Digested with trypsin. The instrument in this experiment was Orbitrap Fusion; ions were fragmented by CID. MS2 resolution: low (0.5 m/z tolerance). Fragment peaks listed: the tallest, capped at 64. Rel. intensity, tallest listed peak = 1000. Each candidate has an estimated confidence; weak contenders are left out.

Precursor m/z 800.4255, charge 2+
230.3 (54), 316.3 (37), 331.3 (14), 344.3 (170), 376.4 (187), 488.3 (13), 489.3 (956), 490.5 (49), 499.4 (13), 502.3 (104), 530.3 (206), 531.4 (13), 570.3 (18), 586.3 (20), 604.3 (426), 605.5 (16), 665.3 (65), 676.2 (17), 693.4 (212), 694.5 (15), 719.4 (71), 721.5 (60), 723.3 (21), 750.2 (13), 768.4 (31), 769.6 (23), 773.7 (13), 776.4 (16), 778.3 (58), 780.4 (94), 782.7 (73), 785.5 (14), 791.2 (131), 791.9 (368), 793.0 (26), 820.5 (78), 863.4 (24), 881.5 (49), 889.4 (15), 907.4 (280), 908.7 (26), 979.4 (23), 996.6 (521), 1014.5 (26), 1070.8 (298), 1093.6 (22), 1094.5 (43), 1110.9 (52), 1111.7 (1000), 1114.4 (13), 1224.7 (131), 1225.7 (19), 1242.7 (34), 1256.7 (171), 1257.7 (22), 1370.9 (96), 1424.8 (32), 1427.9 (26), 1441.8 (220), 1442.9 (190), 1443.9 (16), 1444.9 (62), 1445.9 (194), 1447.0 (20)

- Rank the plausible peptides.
  (+229.16)-NWYSTDDIK(+229.16) (prob. 0.99)

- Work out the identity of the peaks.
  [(1111.7, "b7"), (489.3, "y2"), (996.6, "b6"), (604.3, "y3"), (791.9, "parent-H2O²⁺"), (1070.8, "y7"), (907.4, "y6"), (693.4, "b3"), (530.3, "b2"), (376.4, "y1"), (1256.7, "y8"), (344.3, "b1"), (1224.7, "b8"), (502.3, "a2"), (780.4, "b4"), (820.5, "y5"), (719.4, "y4"), (665.3, "a3"), (881.5, "b5"), (490.5, "y2 M+1"), (1094.5, "b7-NH3"), (316.3, "a1"), (863.4, "b5-H2O"), (979.4, "b6-NH3"), (1257.7, "y8 M+1"), (1093.6, "b7-H2O"), (1225.7, "b8 M+1"), (605.5, "y3 M+1"), (694.5, "b3 M+1"), (531.4, "b2 M+1")]

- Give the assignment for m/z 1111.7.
  m/z 1111.7 is due to b7, that is, the first 7 residues (NWYSTDD), charge 1+.